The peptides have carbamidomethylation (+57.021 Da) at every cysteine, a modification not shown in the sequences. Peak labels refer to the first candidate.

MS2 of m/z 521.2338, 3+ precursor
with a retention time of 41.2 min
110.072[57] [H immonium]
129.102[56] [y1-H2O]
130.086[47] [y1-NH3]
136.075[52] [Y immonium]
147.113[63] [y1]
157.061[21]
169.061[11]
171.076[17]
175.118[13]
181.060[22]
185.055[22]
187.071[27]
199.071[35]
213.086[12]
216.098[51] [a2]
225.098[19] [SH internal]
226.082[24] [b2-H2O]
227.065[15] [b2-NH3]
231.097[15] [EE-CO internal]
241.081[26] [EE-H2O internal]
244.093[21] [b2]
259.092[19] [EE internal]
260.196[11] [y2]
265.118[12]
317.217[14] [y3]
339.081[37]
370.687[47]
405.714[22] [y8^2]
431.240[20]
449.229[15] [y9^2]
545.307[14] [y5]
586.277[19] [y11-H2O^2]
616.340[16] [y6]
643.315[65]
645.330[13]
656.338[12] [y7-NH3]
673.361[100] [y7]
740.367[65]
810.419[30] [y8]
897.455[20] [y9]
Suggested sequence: NEEEYSHGANNGLK
Conf.: 0.99
PTMs: none
Monoisotopic mass: 1560.6805 Da
Measured neutral mass: 1560.680 Da
Order not fixed by the main ion series: N1-E2, E3-Y5

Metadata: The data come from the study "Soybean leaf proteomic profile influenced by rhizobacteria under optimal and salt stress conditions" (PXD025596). Sample origin: Glycine max. Leaf protein extracted with a plant total protein kit after methanol/acetone washes, tryptic digestion, shotgun LC-MS/MS on Orbitrap, Mascot search against soybean RefSeq. Sample conditions: material: leaf; setting: growth chamber, vermiculite; time: 28 days after planting. Digestion was done with trypsin. Instrument of acquisition: Q Exactive HF.